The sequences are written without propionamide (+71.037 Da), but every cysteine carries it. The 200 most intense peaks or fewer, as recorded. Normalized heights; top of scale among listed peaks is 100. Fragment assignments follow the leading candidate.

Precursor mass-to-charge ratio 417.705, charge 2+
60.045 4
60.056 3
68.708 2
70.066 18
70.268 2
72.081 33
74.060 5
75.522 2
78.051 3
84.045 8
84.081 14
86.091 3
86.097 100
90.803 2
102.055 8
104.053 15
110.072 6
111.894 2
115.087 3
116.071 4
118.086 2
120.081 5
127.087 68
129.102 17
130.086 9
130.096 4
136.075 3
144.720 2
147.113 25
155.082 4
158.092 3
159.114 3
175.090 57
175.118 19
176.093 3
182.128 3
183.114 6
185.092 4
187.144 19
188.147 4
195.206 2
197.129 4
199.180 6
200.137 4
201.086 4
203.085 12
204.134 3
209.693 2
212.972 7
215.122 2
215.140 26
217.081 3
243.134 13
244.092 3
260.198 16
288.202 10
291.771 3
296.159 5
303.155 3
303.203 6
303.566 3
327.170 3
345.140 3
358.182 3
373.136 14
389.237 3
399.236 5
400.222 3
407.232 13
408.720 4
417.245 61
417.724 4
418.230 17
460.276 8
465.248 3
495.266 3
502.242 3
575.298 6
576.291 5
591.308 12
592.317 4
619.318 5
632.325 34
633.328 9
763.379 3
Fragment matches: y1 +K 147.113; y2 +I 260.198; y3 +E 389.237; y4 +A 460.276; y5 +D 575.298; y6 +G 632.325; y7 +M 763.379; b2 +AM 203.085; y1-H2O 129.102; y1-NH3 130.086; a2 175.090; internal GDA 244.092; internal GDAE 373.136; Imm-E-H2O 84.045; Imm-K-NH3 84.081; Imm-L/I 86.097; Imm-E 102.055; Imm-M 104.053; a2 M+1 176.093; y6 M+1 633.328
Candidate sequences:
#1 AMGDAEIK (confidence 99%)
PTMs: none; Formula: C34H59N9O13S; Matched intensity: 42%; Protein match: Coatomer subunit beta' (COPB2, P35605); Organism: Bos taurus; Order taken from the database: none

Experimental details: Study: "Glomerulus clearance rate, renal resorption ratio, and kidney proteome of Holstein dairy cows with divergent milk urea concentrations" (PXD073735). Sample: Bos taurus. Recorded for this sample: strain: German Holstein; material: kidney cortex and medulla; medium: total mixed ration, 15% crude protein. For digestion, trypsin was used. MS/MS acquired on Q Exactive HF.